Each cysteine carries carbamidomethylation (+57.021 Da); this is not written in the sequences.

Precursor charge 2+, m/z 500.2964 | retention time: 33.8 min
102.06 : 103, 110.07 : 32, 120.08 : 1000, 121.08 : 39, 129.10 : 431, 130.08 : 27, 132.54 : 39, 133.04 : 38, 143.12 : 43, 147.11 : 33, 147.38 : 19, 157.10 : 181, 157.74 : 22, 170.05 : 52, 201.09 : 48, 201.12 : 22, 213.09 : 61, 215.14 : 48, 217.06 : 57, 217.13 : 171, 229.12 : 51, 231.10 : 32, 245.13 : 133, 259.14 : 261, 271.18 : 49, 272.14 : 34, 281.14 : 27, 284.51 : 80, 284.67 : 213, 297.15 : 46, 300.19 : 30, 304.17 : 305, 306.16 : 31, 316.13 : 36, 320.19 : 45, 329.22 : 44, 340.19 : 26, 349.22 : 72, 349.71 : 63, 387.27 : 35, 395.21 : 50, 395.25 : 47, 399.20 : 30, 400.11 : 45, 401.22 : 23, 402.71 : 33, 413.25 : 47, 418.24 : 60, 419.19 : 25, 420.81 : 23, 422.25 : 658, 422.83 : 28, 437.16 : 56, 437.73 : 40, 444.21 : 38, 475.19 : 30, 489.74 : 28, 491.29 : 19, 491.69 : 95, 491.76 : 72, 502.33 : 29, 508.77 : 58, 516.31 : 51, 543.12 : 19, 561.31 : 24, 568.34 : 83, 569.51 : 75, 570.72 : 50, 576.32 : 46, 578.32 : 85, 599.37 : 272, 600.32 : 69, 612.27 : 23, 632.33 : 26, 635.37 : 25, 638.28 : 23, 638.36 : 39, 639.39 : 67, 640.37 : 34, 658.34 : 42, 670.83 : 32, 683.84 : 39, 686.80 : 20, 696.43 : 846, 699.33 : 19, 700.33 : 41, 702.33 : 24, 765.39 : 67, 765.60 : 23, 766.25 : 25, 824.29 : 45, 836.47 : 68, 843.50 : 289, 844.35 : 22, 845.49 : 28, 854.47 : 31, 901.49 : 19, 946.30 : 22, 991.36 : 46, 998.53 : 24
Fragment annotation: 102.06 is E immonium, 120.08 is F immonium, 129.10 is a2, 130.08 is y1-NH3, 157.10 is b2, 217.13 is internal FP-CO, 245.13 is internal FP, 300.19 is y5^2, 304.17 is b3, 401.22 is b4, 413.25 is y7-H2O^2, 422.25 is y7^2, 491.29 is parent-H2O^2, 502.33 is y4, 599.37 is y5, 696.43 is y6, 843.50 is y7
Peptide candidates:
1) GVFPPLLEK (confidence 0.90)
Modifications: none
Calculated monoisotopic mass: 998.5801 Da
Matched intensity: 54%
From protein: Flavin-containing monooxygenase 3 (FMO3, P31513)
Order not fixed by the main ion series: G1-V2, L6-K9

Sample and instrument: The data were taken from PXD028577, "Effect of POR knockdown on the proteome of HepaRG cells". The material is from Homo sapiens. Sample conditions: strain: HepaRG; material: differentiated HepaRG cells. The digest was prepared with trypsin. Instrument | 6550 iFunnel Q-TOF LC/MS.